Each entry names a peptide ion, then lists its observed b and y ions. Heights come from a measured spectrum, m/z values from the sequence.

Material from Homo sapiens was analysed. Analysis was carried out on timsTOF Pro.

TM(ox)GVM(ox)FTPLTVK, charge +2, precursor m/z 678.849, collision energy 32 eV
- 249.090 (62) = b2;
- 306.112 (100) = b3;
- 405.180 (54) = b4;
- 552.216 (38) = b5;
- 557.366 (55) = y5;
- 658.413 (59) = y6;
- 699.284 (75) = b6;
- 800.332 (54) = b7;
- 805.482 (70) = y7;
- 897.384 (23) = b8;
- 952.517 (78) = y8;
- 1108.607 (36) = y10;
- 1111.516 (12) = b10

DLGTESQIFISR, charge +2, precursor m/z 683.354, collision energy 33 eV
- 229.118 (6) = b2;
- 262.151 (16) = y2;
- 286.140 (29) = b3;
- 375.235 (34) = y3;
- 387.187 (5) = b4;
- 516.230 (7) = b5;
- 522.303 (100) = y4;
- 603.262 (16) = b6;
- 635.388 (27) = y5;
- 731.321 (9) = b7;
- 763.446 (42) = y6;
- 844.405 (14) = b8;
- 850.478 (5) = y7;
- 979.521 (16) = y8;
- 991.473 (6) = b9;
- 1080.568 (6) = y9;
- 1104.557 (7) = b10;
- 1137.590 (20) = y10;
- 1191.589 (5) = b11

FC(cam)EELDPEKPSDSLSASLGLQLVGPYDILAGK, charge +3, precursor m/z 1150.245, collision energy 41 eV
- 275.171 (48) = y3;
- 388.255 (100) = y4;
- 616.366 (49) = y6;
- 637.361 (63) = y12²⁺;
- 693.903 (46) = y13²⁺;
- 767.822 (71) = b13²⁺;
- 778.956 (57) = y15²⁺;
- 794.303 (20) = b6;
- 876.483 (46) = y8;
- 933.504 (89) = y9;
- 946.915 (29) = b17²⁺;
- 1020.398 (48) = b8;
- 1031.967 (79) = b19²⁺;
- 1032.572 (20) = y10;
- 1088.509 (87) = b20²⁺;
- 1145.656 (62) = y11;
- 1152.539 (26) = b21²⁺;
- 1258.615 (57) = b23²⁺;
- 1273.715 (46) = y12

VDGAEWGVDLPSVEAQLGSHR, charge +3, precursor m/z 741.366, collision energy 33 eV
- 215.103 (35) = b2;
- 272.124 (28) = b3;
- 285.161 (25) = y5²⁺;
- 312.178 (14) = y2;
- 343.161 (51) = b4;
- 384.709 (22) = y7²⁺;
- 399.210 (10) = y3;
- 449.230 (39) = y8²⁺;
- 456.231 (18) = y4;
- 472.204 (71) = b5;
- 498.765 (15) = y9²⁺;
- 542.281 (27) = y10²⁺;
- 569.315 (29) = y5;
- 590.807 (100) = y11²⁺;
- 647.349 (53) = y12²⁺;
- 658.283 (21) = b6;
- 697.374 (45) = y6;
- 704.863 (24) = y13²⁺;
- 715.305 (13) = b7;
- 754.397 (37) = y14²⁺;
- 768.411 (40) = y7;
- 782.908 (44) = y15²⁺;
- 814.373 (9) = b8;
- 875.947 (27) = y16²⁺;
- 897.454 (56) = y8;
- 929.400 (26) = b9;
- 940.469 (42) = y17²⁺;
- 975.987 (9) = y18²⁺;
- 996.522 (8) = y9;
- 1004.498 (12) = y19²⁺;
- 1024.490 (11) = b20²⁺;
- 1042.484 (14) = b10;
- 1062.011 (26) = y20²⁺;
- 1083.554 (17) = y10;
- 1139.537 (11) = b11;
- 1180.607 (25) = y11;
- 1226.569 (7) = b12;
- 1293.691 (6) = y12;
- 1325.637 (4) = b13;
- 1408.718 (13) = y13;
- 1653.776 (3) = b16

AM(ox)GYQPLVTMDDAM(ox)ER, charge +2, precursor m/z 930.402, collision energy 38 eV
- 219.080 (72) = b2;
- 439.165 (58) = b4;
- 567.223 (100) = b5;
- 637.261 (46) = y5;
- 752.288 (63) = y6;
- 876.428 (41) = b8;
- 883.328 (52) = y7;
- 984.376 (96) = y8;
- 1083.445 (32) = y9;
- 1293.581 (34) = y11;
- 1556.643 (22) = b14

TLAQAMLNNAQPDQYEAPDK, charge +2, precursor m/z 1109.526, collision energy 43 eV
- 262.140 (27) = y2;
- 286.176 (33) = b3;
- 359.193 (100) = y3;
- 414.235 (22) = b4;
- 430.230 (36) = y4;
- 485.272 (44) = b5;
- 559.272 (55) = y5;
- 616.312 (64) = b6;
- 722.336 (25) = y6;
- 729.396 (42) = b7;
- 843.439 (20) = b8;
- 850.394 (23) = y7;
- 957.482 (22) = b9;
- 965.421 (19) = y8;
- 1028.519 (24) = b10;
- 1062.474 (87) = y9;
- 1156.578 (19) = b11;
- 1190.532 (10) = y10;
- 1261.570 (17) = y11;
- 1368.658 (11) = b13;
- 1375.612 (23) = y12;
- 1489.655 (48) = y13

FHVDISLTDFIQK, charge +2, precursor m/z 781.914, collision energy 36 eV
- 275.171 (39) = y2;
- 285.135 (100) = b2;
- 384.203 (54) = b3;
- 388.255 (28) = y3;
- 499.230 (67) = b4;
- 535.324 (46) = y4;
- 612.314 (55) = b5;
- 650.351 (12) = y5;
- 699.346 (28) = b6;
- 751.398 (24) = y6;
- 812.430 (45) = b7;
- 864.483 (12) = y7;
- 913.478 (19) = b8;
- 951.515 (72) = y8;
- 1028.505 (27) = b9;
- 1064.599 (27) = y9;
- 1175.573 (39) = b10;
- 1179.626 (68) = y10;
- 1278.694 (6) = y11;
- 1288.657 (42) = b11

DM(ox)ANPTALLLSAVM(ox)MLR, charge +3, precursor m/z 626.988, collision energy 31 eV
- 448.150 (45) = b4;
- 566.279 (39) = y4;
- 665.347 (70) = y5;
- 717.287 (37) = b7;
- 736.384 (60) = y6;
- 823.416 (100) = y7;
- 830.371 (42) = b8;
- 936.501 (39) = y8;
- 943.455 (35) = b9

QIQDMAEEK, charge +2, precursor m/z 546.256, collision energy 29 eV
- 276.155 (78) = y2;
- 485.235 (24) = b4;
- 607.276 (51) = y5;
- 616.276 (31) = b5;
- 722.303 (100) = y6;
- 850.361 (69) = y7

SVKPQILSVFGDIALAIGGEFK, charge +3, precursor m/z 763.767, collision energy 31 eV
- 423.224 (72) = y3;
- 537.267 (100) = y5;
- 550.329 (59) = b10²⁺;
- 650.351 (63) = y6;
- 721.388 (67) = y7;
- 728.414 (63) = b14²⁺;
- 834.472 (72) = y8;
- 853.514 (45) = b8;
- 905.509 (29) = y9;
- 1271.699 (34) = b12

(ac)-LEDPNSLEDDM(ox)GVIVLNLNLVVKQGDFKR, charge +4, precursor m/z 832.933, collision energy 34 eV
- 439.746 (100) = y7²⁺;
- 489.280 (59) = y8²⁺;
- 538.814 (45) = y9²⁺;
- 878.484 (59) = y7;
- 977.553 (42) = y8

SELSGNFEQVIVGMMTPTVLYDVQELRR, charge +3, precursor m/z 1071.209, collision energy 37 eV
- 330.166 (100) = b3;
- 417.198 (84) = b4;
- 744.912 (48) = y12²⁺;
- 795.436 (56) = y13²⁺;
- 864.373 (23) = b8;
- 1004.521 (23) = y17²⁺;
- 1204.584 (34) = b11

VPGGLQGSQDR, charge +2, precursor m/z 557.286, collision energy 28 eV
- 311.171 (88) = b4;
- 418.204 (100) = y3;
- 424.255 (45) = b5;
- 505.237 (72) = y4;
- 552.314 (55) = b6;
- 562.258 (68) = y5;
- 690.317 (53) = y6;
- 803.401 (24) = y7;
- 860.422 (61) = y8;
- 917.444 (59) = y9

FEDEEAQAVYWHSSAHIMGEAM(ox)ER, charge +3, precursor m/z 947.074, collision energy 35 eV
- 521.188 (100) = b4;
- 545.244 (22) = y9²⁺;
- 650.230 (86) = b5;
- 667.795 (66) = y12²⁺;
- 708.298 (39) = y6;
- 721.268 (84) = b6;
- 736.324 (92) = y13²⁺;
- 839.339 (76) = y7;
- 840.352 (48) = b14²⁺;
- 849.326 (62) = b7;
- 910.896 (75) = y15²⁺;
- 944.400 (68) = b16²⁺;
- 952.423 (42) = y8;
- 960.430 (96) = y16²⁺;
- 995.949 (71) = y17²⁺;
- 1019.432 (9) = b9;
- 1066.463 (58) = b18²⁺;
- 1095.496 (53) = y19²⁺;
- 1224.539 (47) = y21²⁺;
- 1282.052 (35) = y22²⁺